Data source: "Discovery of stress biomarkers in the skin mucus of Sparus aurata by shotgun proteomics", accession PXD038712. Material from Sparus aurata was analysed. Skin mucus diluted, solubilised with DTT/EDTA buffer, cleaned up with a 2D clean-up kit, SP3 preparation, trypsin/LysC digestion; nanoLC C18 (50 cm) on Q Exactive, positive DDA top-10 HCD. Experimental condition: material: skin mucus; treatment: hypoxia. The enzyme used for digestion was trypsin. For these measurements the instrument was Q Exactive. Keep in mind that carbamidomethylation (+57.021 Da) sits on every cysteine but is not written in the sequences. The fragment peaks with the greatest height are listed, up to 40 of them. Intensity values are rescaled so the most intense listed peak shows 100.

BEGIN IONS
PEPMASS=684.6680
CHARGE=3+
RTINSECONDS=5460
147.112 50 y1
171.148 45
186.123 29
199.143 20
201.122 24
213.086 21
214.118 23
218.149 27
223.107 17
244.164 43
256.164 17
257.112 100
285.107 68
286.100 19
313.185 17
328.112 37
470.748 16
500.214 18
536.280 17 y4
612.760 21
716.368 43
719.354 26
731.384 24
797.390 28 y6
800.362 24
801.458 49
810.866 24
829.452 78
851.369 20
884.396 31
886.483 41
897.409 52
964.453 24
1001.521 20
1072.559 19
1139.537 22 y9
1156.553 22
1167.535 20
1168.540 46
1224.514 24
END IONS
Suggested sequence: KKEPSDDLNDLNFFNQK
Chance of being right: 90%
Molecular formula: C90H138N24O31
Precursor mass error: -6.7 ppm
Intensity explained: 9%
Bonds covered: 4 of 16
Protein match: Eukaryotic translation initiation factor 2 subunit 2 (EIF2S2, A0A671VTR2)
Protein positions: 89-105
Protein's organism: Sparus aurata
Residues whose order the peaks leave open: K1-L8, N9-L11, N12-F13, F14-Q16